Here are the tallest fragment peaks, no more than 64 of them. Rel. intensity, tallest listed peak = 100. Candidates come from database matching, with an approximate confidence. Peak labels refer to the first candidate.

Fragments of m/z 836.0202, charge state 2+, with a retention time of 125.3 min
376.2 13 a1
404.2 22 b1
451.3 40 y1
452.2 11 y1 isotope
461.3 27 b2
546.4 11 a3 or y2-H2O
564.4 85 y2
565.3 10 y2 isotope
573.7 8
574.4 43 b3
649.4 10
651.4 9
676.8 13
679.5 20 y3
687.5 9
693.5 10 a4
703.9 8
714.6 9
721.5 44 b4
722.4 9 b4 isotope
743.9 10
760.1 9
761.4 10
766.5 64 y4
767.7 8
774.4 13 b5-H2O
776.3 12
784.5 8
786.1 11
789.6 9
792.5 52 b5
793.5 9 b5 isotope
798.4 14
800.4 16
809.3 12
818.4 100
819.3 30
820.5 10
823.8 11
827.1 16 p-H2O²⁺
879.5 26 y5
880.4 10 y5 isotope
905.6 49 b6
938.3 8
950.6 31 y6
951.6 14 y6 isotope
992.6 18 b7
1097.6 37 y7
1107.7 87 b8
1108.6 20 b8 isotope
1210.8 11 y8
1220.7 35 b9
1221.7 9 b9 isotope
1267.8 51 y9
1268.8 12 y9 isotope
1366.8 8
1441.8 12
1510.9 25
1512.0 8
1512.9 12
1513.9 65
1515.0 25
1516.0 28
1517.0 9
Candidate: (tmtpro)-VGLFALSDIK(tmtpro) - high
Intensity explained: 63%
Bonds covered: 9 of 9
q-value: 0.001
From protein: Histone-lysine N-methyltransferase, H3 lysine-36 specific (NSD1, Q96L73)
Location: 2040-2049
Neutral mass: 1670.026 Da
Order not shown by the fragments: none

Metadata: Source species: Homo sapiens. The sample: strain: HEK293; material: streptavidin pulldown of cell lysate; extract: biotinylated proteins (BASU proximity labelling, streptavidin enrichment); mixed conditions: ZIKV sfRNA-BoxB or control RNA motif, Zika virus or mock infection. The proteins were cleaved with trypsin. Spectra were acquired by CID fragmentation; the instrument was Q Exactive HF. Fragment m/z values are accurate only to about 0.5.